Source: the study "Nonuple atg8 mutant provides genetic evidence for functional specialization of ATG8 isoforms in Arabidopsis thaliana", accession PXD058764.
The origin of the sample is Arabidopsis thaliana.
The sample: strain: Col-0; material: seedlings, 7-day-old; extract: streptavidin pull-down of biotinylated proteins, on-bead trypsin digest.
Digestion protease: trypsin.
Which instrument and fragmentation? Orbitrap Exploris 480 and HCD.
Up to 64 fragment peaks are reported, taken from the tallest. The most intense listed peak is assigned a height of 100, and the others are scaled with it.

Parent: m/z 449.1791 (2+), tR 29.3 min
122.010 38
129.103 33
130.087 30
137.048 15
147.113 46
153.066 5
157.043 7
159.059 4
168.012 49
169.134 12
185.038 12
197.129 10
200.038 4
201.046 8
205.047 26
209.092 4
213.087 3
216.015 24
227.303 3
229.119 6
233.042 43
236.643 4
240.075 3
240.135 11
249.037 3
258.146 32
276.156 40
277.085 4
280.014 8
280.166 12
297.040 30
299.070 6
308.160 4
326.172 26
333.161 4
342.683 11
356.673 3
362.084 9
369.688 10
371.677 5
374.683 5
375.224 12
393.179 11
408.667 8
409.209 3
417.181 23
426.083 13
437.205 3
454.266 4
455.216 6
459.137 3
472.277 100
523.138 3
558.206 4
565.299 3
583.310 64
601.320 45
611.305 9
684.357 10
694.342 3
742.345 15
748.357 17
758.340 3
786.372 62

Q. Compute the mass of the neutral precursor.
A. Neutral mass: 896.344 Da; formula: (m/z − 1.00728) × 2.

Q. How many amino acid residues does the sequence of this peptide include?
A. Residues: 7.

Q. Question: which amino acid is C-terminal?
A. K (lysine).

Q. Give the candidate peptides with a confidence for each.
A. C(+45.99)M(+15.99)EPVEK
Est. probability: 99%
Lower-ranked matches: none

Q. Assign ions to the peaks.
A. a1 122.01; y1-H2O 129.10; y1-NH3 130.09; y1 147.11; int. PV-CO 169.13; int. PV 197.13; int. VE 229.12; b2-CH4SO 233.04; y4^2+ 236.64; y2-H2O 258.15; y2 276.16; int. M(+15.99)E 277.09; b2 297.04; int. EPV-H2O 308.16; int. EPV 326.17; y6-CH4SO^2+ 342.68; b3-CH4SO 362.08; y6^2+ 374.68; y3 375.22; prec-CH4SO^2+ 417.18; b3 426.08; y4-H2O 454.27; int. EPVE 455.22; b4-CH4SO 459.14; y4 472.28; b4 523.14; b5-CH4SO 558.21; y5-H2O 583.31; y5 601.32; y6-CH4SO 684.36; y6 748.36

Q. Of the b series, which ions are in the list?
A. b2, b3 and b4.

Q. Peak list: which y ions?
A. y1, y2, y3, y4, y5 and y6.

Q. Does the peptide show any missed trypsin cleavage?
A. Missed cleavages: none.

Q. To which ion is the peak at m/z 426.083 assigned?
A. The ion b3 accounts for m/z 426.083: the first 3 residues (CME), charge 1+.